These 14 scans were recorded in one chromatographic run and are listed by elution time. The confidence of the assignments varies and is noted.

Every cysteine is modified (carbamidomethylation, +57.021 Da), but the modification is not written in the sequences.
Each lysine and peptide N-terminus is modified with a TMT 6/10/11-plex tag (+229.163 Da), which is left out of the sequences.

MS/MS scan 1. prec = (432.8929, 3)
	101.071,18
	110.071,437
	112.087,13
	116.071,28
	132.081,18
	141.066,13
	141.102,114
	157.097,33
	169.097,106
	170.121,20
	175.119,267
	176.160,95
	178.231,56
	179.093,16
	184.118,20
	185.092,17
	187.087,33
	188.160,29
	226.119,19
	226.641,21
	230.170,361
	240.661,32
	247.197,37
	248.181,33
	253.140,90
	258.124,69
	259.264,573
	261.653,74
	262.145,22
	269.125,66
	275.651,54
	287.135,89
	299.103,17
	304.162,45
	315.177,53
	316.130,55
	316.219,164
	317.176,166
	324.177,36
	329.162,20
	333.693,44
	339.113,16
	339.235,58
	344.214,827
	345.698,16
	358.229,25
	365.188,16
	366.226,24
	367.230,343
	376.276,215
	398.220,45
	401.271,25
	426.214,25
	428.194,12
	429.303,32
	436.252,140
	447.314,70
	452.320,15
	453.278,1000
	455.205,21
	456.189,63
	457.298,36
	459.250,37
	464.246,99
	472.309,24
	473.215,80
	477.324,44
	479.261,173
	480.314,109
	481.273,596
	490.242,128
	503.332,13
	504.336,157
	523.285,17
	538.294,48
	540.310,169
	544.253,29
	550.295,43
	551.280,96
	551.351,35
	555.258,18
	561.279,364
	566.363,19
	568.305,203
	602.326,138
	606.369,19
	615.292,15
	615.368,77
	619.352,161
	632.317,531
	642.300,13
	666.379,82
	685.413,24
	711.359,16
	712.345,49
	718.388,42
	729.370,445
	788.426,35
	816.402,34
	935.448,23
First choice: NHSPAAWER
Match confidence: confident
Runners-up: none
Backbone bonds with an ion: 8 of 8
From protein: Sporulenol synthase (sqhC, Q796C3)
Position in protein: 389-397
Labelled peaks: immonium H 110.071, immonium R-NH3 112.087, internal PA-CO 141.102, internal SP-CO 157.097, internal PA 169.097, y1 175.119, internal SP 185.092, whole tag 230.170, internal AW 258.124, b3-H2O²⁺ 275.651, y2-NH3 287.135, y2 304.162, internal WE 316.130, a1 316.219, b4-H2O²⁺ 324.177, internal AAW 329.162, b1 344.214, y6²⁺ 365.188, internal PAAW 426.214, a2 453.278, b2-NH3 464.246, y3-NH3 473.215, b2 481.273, y3 490.242, a3 540.310, y4-NH3 544.253, b3-H2O 550.295, b3-NH3 551.280, internal PAAWE 555.258, y4 561.279, b3 568.305, y5-NH3 615.292, y5 632.317, y6-H2O 711.359, y6-NH3 712.345, b5-H2O 718.388, y6 729.370, y7 816.402, y8-H2O 935.448

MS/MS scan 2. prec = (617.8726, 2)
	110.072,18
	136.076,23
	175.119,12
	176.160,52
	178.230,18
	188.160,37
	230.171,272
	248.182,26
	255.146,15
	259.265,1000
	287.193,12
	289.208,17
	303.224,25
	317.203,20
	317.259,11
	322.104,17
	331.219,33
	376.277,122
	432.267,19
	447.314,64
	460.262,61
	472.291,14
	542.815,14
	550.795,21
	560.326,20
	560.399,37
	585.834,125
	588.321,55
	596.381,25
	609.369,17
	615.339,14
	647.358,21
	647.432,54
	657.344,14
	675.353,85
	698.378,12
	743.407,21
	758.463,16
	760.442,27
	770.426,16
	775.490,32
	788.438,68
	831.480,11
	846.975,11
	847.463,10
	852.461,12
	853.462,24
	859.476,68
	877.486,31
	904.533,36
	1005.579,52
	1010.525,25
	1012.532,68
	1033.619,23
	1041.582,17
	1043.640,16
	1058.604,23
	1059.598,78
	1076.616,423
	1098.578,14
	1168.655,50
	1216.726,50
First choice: TEQSLAK
Match confidence: confident
Runners-up: none
Backbone bonds with an ion: 6 of 6
From protein: RsbT co-antagonist protein RsbRD (rsbRD, P54504)
Position in protein: 260-266
Labelled peaks: whole tag 230.171, a1 303.224, b1 331.219, y1 376.277, a2 432.267, y2 447.314, b2 460.262, a3 560.326, y3 560.399, b3 588.321, parent-NH3²⁺ 609.369, a4 647.358, y4 647.432, b4-H2O 657.344, b4 675.353, y5-NH3 758.463, a5 760.442, b5-H2O 770.426, y5 775.490, b5 788.438, a6 831.480, b6 859.476, y6 904.533

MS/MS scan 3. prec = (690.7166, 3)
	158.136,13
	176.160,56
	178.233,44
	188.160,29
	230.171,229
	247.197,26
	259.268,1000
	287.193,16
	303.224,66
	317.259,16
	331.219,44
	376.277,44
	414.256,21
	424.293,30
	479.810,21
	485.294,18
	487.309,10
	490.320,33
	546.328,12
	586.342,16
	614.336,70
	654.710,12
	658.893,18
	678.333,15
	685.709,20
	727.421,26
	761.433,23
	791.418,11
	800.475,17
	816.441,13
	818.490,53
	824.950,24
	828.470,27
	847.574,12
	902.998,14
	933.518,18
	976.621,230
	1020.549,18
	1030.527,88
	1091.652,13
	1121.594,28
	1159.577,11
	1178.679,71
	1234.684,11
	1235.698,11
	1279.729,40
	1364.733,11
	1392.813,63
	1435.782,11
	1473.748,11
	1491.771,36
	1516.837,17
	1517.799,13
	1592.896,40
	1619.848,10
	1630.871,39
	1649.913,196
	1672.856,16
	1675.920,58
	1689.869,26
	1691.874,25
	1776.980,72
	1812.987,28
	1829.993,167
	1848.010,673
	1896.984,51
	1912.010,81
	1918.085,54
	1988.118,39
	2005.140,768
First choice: TM[Oxidation]AELTSDEKNK
Match confidence: probable
Runners-up: none
Backbone bonds with an ion: 11 of 11
From protein: dITP/XTP pyrophosphatase (ysnA, P94558)
Position in protein: 170-181
Labelled peaks: whole tag 230.171, a1 303.224, b1 331.219, y1 376.277, b2-CH4SO 414.256, y3²⁺ 424.293, y4-H2O²⁺ 479.810, b3-CH4SO 485.294, y2 490.320, y5²⁺ 546.328, b4-CH4SO 614.336, b4 678.333, b5-CH4SO 727.421, y9²⁺ 761.433, b5 791.418, b6-CH4SO 828.470, y3 847.574, y4 976.621, b8-CH4SO 1030.527, y5 1091.652, b9-CH4SO 1159.577, y6 1178.679, y7 1279.729, y8 1392.813, b10-CH4SO 1516.837, y10 1592.896, b11-CH4SO 1630.871

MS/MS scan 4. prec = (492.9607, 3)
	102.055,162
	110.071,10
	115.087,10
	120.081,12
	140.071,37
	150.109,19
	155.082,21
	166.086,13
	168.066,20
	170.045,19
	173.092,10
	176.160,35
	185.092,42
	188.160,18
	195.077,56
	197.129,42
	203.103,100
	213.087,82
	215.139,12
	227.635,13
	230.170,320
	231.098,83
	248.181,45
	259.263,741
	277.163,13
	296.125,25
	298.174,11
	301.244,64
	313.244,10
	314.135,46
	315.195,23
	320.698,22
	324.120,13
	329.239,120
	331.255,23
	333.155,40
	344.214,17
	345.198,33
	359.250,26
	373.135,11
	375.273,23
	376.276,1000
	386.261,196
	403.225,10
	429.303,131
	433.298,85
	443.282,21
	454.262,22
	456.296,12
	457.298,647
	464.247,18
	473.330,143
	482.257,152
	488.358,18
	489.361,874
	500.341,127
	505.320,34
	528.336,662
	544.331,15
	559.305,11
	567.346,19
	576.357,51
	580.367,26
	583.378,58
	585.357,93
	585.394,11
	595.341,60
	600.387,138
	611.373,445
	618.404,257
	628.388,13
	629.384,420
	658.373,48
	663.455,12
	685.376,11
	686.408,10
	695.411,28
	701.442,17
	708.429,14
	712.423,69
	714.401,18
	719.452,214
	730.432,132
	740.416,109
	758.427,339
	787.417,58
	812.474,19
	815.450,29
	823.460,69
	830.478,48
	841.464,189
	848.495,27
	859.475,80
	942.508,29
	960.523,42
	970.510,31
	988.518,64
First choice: VGAATETELK
Match confidence: confident
Runners-up: none
Backbone bonds with an ion: 9 of 9
From protein: Chaperonin GroEL (groEL, P28598)
Position in protein: 379-388
Labelled peaks: immonium E 102.055, internal AT-H2O 155.082, internal AT 173.092, internal TE-CO 203.103, internal TE-H2O 213.087, whole tag 230.170, internal TE 231.098, a1 301.244, b1 329.239, y1-NH3 359.250, y1 376.276, b2 386.261, a3 429.303, b3 457.298, y2 489.361, a4 500.341, b4 528.336, b5-H2O 611.373, y3 618.404, b5 629.384, y4-H2O 701.442, y4 719.452, a6 730.432, b6-H2O 740.416, b6 758.427, y5-H2O 830.478, b7-H2O 841.464, y5 848.495, b7 859.475, a8 960.523, b8-H2O 970.510, b8 988.518

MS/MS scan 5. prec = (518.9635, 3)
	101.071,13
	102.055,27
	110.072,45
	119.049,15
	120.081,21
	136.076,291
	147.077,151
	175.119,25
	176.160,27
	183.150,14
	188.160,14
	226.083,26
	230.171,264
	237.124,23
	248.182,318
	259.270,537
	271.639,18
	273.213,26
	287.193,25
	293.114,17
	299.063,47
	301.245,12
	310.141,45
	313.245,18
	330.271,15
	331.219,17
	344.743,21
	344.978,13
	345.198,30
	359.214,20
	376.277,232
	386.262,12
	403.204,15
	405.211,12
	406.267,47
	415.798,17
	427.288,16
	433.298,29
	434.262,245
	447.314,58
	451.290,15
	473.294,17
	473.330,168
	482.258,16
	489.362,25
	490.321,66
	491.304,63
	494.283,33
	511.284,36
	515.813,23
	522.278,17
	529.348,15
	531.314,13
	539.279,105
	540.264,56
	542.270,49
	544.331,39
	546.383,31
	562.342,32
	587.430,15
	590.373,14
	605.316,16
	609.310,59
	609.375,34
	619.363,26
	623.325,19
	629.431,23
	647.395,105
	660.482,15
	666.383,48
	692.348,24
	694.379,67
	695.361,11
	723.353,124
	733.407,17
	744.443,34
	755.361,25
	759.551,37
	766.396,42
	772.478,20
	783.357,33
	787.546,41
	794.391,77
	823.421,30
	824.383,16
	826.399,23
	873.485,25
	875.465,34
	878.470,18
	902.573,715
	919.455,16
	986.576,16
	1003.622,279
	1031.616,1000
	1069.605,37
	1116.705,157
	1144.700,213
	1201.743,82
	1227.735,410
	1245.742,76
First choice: KTVDEITYQ
Match confidence: confident
Runners-up: none
Backbone bonds with an ion: 8 of 8
From protein: Putative aminopeptidase YsdC (ysdC, P94521)
Position in protein: 353-361
Labelled peaks: immonium Q 101.071, immonium E 102.055, immonium Y 136.076, y1 147.077, whole tag 230.171, y2-NH3 293.114, y2 310.141, b2²⁺ 344.743, b1 587.430, a2 660.482, a3 759.551, b3 787.546, b4 902.573, a5 1003.622, b5 1031.616, a6 1116.705, b6 1144.700, b7-H2O 1227.735, b7 1245.742

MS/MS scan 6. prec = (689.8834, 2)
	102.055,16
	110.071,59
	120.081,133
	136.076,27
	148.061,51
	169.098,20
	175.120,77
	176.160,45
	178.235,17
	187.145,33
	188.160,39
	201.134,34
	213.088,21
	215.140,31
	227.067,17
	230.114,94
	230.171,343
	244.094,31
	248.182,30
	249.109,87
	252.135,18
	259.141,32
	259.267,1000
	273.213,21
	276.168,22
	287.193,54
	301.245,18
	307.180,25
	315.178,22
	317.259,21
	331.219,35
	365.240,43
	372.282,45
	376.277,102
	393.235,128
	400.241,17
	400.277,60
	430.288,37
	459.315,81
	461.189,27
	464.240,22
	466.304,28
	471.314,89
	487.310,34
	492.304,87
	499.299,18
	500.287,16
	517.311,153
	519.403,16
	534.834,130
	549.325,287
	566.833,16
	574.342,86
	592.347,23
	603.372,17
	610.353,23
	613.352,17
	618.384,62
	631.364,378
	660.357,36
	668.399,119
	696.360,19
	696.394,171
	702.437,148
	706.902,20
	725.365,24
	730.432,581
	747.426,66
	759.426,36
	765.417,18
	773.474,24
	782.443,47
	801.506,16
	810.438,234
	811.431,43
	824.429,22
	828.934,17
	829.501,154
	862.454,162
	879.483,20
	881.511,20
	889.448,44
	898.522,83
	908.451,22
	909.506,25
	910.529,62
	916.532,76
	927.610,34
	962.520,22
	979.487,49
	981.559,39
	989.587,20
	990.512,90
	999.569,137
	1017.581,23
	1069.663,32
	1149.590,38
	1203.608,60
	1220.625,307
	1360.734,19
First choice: GIAFEDQITR
Match confidence: probable
Runners-up: none
Backbone bonds with an ion: 9 of 9
Labelled peaks: immonium E 102.055, immonium F 120.081, y1 175.120, whole tag 230.171, y2-NH3 259.141, y2 276.168, b1 287.193, a2 372.282, b2 400.277, b3 471.314, y4-H2O 499.299, y4-NH3 500.287, y4 517.311, b4 618.384, b5 747.426, b6 862.454, y7 908.451, a7 962.520, y8 979.487, b7 990.512

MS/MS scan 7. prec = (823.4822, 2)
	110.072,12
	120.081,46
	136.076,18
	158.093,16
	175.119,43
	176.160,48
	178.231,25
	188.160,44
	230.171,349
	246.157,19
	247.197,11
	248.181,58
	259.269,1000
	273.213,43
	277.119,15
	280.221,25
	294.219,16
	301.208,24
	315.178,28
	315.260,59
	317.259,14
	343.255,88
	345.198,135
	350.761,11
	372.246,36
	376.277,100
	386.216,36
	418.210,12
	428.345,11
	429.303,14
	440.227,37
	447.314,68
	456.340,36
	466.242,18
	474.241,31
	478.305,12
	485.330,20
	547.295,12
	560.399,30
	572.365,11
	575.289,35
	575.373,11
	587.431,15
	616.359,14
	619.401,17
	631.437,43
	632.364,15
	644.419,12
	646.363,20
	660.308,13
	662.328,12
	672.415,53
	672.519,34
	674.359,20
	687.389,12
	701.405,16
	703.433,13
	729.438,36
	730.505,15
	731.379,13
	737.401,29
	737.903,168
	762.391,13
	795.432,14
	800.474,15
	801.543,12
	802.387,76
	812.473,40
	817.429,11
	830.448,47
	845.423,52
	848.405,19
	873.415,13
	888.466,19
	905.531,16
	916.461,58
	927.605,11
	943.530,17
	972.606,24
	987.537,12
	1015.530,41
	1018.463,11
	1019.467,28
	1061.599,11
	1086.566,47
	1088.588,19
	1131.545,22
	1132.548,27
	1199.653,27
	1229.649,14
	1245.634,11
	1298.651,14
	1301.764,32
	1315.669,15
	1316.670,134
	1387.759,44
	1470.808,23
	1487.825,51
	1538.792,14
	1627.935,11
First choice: AAISEEIQQAK
Match confidence: probable
Runners-up: none
Backbone bonds with an ion: 10 of 10
From protein: 5-methyltetrahydropteroyltriglutamate--homocysteine methyltransferase (metE, P80877)
Position in protein: 369-379
Labelled peaks: whole tag 230.171, a1 273.213, b1 301.208, b2 372.246, y1 376.277, y2-H2O 429.303, y2 447.314, b3 485.330, b4 572.365, y3 575.373, b5 701.405, y4 703.433, b6 830.448, b7 943.530, b9 1199.653

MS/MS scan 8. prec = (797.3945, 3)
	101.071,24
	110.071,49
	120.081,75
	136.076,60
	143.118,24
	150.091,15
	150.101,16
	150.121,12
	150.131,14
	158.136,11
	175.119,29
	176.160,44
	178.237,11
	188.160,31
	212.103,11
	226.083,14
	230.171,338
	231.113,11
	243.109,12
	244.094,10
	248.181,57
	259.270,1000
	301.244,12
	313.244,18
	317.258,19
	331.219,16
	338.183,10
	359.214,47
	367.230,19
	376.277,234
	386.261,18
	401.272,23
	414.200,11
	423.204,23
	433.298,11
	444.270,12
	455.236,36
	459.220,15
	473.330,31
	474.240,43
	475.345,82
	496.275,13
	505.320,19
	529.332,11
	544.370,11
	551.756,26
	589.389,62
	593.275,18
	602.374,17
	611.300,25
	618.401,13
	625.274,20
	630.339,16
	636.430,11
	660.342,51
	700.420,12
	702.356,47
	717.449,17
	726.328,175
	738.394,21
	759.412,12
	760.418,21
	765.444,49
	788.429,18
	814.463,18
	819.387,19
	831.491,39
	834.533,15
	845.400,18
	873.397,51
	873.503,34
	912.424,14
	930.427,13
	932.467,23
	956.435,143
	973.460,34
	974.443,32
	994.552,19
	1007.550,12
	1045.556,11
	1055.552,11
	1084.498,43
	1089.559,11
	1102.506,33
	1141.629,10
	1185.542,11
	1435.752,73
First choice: HEDDFTQM[Oxidation]FYNQNVK
Match confidence: probable
Runners-up: none
Backbone bonds with an ion: 14 of 14
Labelled peaks: immonium Q 101.071, immonium H 110.071, immonium F 120.081, immonium Y 136.076, whole tag 230.171, b1 367.230, y1 376.277, y2 475.345, b2 496.275, b7²⁺ 551.756, y3 589.389, b3 611.300, b8²⁺ 625.274, y4-NH3 700.420, y4 717.449, b4 726.328, y5-NH3 814.463, y5 831.491, a5 845.400, b5 873.397, b6-H2O 956.435, b6 974.443, y6 994.552, b7-H2O 1084.498, b7 1102.506, y7 1141.629, b8-CH4SO 1185.542

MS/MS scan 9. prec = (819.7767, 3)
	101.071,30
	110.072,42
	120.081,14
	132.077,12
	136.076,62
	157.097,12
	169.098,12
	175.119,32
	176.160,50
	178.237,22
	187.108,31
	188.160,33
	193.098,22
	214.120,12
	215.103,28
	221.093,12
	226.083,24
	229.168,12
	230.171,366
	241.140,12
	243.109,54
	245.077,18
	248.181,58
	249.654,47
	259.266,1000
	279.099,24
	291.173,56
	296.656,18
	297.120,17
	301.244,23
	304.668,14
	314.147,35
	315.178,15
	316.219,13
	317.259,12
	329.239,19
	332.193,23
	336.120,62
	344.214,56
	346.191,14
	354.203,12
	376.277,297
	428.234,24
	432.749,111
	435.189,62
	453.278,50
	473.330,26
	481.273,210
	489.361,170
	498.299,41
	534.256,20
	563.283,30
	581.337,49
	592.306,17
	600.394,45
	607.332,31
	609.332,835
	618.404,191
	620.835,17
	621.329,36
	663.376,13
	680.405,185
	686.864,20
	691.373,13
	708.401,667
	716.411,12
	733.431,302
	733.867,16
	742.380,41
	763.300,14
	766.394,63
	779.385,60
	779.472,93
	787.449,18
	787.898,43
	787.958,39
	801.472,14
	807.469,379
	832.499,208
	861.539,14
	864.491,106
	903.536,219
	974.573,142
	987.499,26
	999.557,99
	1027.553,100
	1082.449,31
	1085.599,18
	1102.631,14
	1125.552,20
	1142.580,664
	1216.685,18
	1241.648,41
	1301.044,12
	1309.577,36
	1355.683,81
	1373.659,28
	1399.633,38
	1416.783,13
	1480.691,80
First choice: NHQVVGYDVNQAAVDELK
Match confidence: confident
Runners-up: none
Backbone bonds with an ion: 17 of 17
From protein: Putative 6-phosphogluconate dehydrogenase YqeC (yqeC, P54448)
Position in protein: 23-40
Labelled peaks: immonium Q 101.071, immonium H 110.072, immonium Y 136.076, internal VG 157.097, internal DV-CO 187.108, internal GY-CO 193.098, internal VN 214.120, internal DV 215.103, internal GY 221.093, whole tag 230.171, b2²⁺ 241.140, internal NQ 243.109, internal DE 245.077, internal YD 279.099, b3-NH3²⁺ 296.656, internal NQA 314.147, a1 316.219, internal GYD 336.120, b1 344.214, b4-NH3²⁺ 346.191, y1 376.277, b6²⁺ 432.749, internal VGYD 435.189, a2 453.278, b2 481.273, y2 489.361, b8-NH3²⁺ 563.283, a3 581.337, b3-NH3 592.306, y3-H2O 600.394, b3 609.332, y3 618.404, b9²⁺ 621.329, a4 680.405, b4-NH3 691.373, b4 708.401, y4-NH3 716.411, y4 733.431, b11-NH3²⁺ 733.867, b11²⁺ 742.380, a5 779.472, b5 807.469, y5 832.499, b6 864.491, y6 903.536, y7 974.573, a7 999.557, b7 1027.553, y8-NH3 1085.599, y8 1102.631, b8-NH3 1125.552, b8 1142.580, y9 1216.685, b9 1241.648, b10 1355.683

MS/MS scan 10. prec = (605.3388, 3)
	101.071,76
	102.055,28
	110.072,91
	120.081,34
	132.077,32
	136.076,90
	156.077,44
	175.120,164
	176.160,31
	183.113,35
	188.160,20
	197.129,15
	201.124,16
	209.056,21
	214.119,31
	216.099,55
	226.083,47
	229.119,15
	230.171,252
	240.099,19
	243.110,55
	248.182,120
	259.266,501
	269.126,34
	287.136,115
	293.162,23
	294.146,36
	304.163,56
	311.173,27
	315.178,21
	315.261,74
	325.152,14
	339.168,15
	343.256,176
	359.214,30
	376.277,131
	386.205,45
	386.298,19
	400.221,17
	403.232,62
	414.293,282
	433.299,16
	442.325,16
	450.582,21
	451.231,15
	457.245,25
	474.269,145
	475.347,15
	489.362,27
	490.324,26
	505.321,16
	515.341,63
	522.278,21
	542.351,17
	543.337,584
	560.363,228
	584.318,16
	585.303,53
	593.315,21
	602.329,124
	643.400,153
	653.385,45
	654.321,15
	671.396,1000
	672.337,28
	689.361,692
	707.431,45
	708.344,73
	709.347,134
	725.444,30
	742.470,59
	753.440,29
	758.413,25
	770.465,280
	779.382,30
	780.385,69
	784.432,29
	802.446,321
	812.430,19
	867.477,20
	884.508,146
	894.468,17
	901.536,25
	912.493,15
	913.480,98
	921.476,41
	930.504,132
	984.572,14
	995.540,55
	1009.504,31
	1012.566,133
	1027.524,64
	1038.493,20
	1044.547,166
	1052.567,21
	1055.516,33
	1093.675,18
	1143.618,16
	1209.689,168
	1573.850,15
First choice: IAEQVNQLSQAVER
Match confidence: confident
Runners-up: none
Backbone bonds with an ion: 13 of 13
From protein: Protein YxeE (yxeE, P54944)
Position in protein: 78-91
Labelled peaks: immonium Q 101.071, immonium E 102.055, y1 175.120, internal LS-H2O 183.113, internal LS 201.124, internal VN 214.119, internal SQ 216.099, internal VE 229.119, whole tag 230.171, internal NQ 243.110, y2-NH3 287.136, y2 304.163, a1 315.261, b1 343.256, y3-NH3 386.205, a2 386.298, internal LSQA 400.221, y3 403.232, b2 414.293, y4-NH3 457.245, y4 474.269, a3 515.341, b3 543.337, y5-H2O 584.318, y5-NH3 585.303, y5 602.329, a4 643.400, b4-H2O 653.385, b4 671.396, y6-NH3 672.337, y6 689.361, a5 742.470, b5-NH3 753.440, b5 770.465, y7-H2O 784.432, y7 802.446, b6-NH3 867.477, b6 884.508, y8-H2O 912.493, y8-NH3 913.480, y8 930.504, a7 984.572, b7-NH3 995.540, b7 1012.566, y9-NH3 1027.524, y9 1044.547, y10 1143.618

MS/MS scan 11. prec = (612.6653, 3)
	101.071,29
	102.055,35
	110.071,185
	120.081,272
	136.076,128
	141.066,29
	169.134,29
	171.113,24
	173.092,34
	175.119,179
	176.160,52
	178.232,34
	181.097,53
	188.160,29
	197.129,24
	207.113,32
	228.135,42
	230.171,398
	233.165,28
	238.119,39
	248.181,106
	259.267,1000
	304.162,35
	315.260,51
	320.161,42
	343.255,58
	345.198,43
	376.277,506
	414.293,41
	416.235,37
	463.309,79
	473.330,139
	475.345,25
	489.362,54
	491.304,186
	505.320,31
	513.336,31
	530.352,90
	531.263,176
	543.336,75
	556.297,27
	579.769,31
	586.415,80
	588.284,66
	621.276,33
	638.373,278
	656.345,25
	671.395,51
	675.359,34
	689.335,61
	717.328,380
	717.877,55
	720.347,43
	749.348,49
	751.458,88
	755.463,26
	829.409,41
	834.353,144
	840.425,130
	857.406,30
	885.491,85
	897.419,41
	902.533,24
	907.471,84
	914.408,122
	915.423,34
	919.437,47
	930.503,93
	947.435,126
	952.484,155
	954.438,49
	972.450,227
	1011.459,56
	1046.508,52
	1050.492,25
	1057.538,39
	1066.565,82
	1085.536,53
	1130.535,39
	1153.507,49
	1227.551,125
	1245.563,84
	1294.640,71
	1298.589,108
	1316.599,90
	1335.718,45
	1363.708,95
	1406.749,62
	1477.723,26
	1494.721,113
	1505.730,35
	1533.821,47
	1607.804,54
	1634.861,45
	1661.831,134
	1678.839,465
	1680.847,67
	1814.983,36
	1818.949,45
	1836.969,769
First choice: CEEEGIVFIGPK
Match confidence: likely
Runners-up: none
Labelled peaks: immonium E 102.055, immonium F 120.081, whole tag 230.171, y1 376.277, y2 473.330, y3 530.352, b5 834.353, a6 919.437, b6 947.435, b7 1046.508

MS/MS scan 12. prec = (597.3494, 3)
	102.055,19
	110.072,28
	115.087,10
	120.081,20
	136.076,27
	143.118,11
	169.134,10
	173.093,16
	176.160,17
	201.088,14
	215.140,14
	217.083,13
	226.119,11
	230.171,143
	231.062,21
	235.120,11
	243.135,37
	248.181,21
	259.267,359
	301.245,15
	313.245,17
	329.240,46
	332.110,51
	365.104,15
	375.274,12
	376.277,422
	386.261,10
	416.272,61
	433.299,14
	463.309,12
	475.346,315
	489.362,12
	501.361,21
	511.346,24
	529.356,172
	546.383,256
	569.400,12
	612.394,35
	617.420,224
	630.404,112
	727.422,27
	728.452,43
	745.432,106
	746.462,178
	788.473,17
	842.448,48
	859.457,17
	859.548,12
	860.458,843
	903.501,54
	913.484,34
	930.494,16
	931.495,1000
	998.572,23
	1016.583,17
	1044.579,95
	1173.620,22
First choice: VSITDDAIEAAVK
Match confidence: confident
Runners-up: none
Backbone bonds with an ion: 12 of 12
From protein: Negative regulator of genetic competence ClpC/MecB (clpC, P37571)
Position in protein: 364-376
Labelled peaks: immonium E 102.055, internal EA-CO 173.093, internal EA 201.088, internal IT 215.140, internal TD 217.083, whole tag 230.171, internal DD 231.062, internal IE 243.135, a1 301.245, b1 329.240, internal TDD 332.110, y1 376.277, b2 416.272, y2 475.346, a3 501.361, b3-H2O 511.346, b3 529.356, y3 546.383, b4-H2O 612.394, y4 617.420, b4 630.404, b5-H2O 727.422, y5-H2O 728.452, b5 745.432, y5 746.462, b6-H2O 842.448, y6 859.548, b6 860.458, a7 903.501, b7-H2O 913.484, b7 931.495, a8 1016.583, b8 1044.579, b9 1173.620

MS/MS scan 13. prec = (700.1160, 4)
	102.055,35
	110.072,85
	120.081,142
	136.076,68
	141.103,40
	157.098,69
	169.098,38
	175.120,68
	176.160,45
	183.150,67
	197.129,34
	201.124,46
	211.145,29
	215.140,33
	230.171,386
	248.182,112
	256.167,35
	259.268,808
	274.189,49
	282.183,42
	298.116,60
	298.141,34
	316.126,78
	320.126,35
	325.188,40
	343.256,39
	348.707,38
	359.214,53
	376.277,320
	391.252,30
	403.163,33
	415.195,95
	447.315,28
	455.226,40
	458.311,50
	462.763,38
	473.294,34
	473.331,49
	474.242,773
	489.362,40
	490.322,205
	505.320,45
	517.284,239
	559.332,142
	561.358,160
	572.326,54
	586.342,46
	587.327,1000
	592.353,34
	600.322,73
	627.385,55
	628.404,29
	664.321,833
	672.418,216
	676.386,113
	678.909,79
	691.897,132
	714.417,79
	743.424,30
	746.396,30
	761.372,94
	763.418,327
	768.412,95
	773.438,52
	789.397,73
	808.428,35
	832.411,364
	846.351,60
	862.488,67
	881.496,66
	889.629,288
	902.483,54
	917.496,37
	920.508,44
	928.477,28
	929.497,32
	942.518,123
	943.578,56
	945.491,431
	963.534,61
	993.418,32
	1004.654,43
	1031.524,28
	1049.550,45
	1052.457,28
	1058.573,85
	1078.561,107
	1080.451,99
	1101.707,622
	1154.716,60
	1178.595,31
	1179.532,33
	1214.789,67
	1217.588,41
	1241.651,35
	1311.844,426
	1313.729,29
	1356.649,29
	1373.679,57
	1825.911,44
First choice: ESAM[Oxidation]PALLTENGFIDTVSDANK
Match confidence: confident
Runners-up: none
Backbone bonds with an ion: 15 of 21
From protein: Sporulation-specific N-acetylmuramoyl-L-alanine amidase (cwlC, Q06320)
Position in protein: 132-153
Labelled peaks: immonium E 102.055, immonium F 120.081, whole tag 230.171, internal PAL 282.183, b1 359.214, y1 376.277, y2-NH3 473.294, y2 490.322, b3 517.284, y3 561.358, y9-H2O²⁺ 587.327, b4-CH4SO 600.322, b4 664.321, y4 676.386, y5-NH3 746.396, b5 761.372, y5 763.418, b6-CH4SO 768.412, b6 832.411, y6 862.488, b7-CH4SO 881.496, a7 917.496, b7 945.491, y7 963.534, b8 1058.573, y8 1078.561

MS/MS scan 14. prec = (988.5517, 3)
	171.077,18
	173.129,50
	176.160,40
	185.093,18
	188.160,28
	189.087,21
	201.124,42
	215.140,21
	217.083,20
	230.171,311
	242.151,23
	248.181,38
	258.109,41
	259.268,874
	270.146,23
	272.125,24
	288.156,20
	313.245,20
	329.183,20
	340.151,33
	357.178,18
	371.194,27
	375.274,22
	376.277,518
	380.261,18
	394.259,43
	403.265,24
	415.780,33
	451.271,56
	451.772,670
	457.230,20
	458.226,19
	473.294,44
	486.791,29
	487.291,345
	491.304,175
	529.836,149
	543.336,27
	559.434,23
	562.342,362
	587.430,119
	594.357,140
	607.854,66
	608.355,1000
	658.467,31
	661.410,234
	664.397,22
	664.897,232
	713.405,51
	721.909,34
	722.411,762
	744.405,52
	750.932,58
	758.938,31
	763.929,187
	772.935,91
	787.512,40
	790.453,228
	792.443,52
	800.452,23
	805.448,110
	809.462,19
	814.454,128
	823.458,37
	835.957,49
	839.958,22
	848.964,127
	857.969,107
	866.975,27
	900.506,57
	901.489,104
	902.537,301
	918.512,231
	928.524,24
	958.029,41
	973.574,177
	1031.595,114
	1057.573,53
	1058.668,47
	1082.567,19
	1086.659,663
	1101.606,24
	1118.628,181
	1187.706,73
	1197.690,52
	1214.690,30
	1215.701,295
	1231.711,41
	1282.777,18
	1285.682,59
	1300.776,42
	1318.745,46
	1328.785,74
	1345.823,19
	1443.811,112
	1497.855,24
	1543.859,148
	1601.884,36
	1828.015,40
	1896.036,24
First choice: KAEDALEIDTTSLSIQEVADK
Match confidence: confident
Runners-up: none
Backbone bonds with an ion: 20 of 20
From protein: Cytidylate kinase (cmk, P38493)
Position in protein: 194-214
Labelled peaks: internal TS-H2O 171.077, internal SL-CO 173.129, internal TS 189.087, internal SL 201.124, internal DT 217.083, whole tag 230.171, internal IQ 242.151, internal QE 258.109, internal SLS-H2O 270.146, internal SLS 288.156, internal SIQ 329.183, internal QEV 357.178, internal IQE 371.194, y1 376.277, b3²⁺ 394.259, b4²⁺ 451.772, internal SIQE 458.226, y2-H2O 473.294, b5²⁺ 487.291, y2 491.304, a1 559.434, y3 562.342, b1 587.430, b7²⁺ 608.355, b2 658.467, y4 661.410, b8²⁺ 664.897, b9-H2O²⁺ 713.405, b9²⁺ 722.411, b10-H2O²⁺ 763.929, b10²⁺ 772.935, b3 787.512, y5 790.453, b11-H2O²⁺ 814.454, b11²⁺ 823.458, b12-H2O²⁺ 857.969, b12²⁺ 866.975, y6-H2O 900.506, y6-NH3 901.489, b4 902.537, y6 918.512, b14-H2O²⁺ 958.029, b5 973.574, y7 1031.595, a6 1058.668, b6 1086.659, y8-NH3 1101.606, y8 1118.628, a7 1187.706, b7-H2O 1197.690, y9-NH3 1214.690, b7 1215.701, y9 1231.711, b20-H2O²⁺ 1285.682, y10 1318.745, b8 1328.785, b9 1443.811, b13-H2O 1828.015

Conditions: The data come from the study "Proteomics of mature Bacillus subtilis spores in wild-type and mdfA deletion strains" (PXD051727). The sample was prepared from Bacillus subtilis PY79. Sample conditions: strain: PY79; material: mature spores; extract: high pH reversed-phase peptide fraction; fraction: 3. Proteins were subjected to digestion with trypsin. Analysis was carried out on Orbitrap Fusion.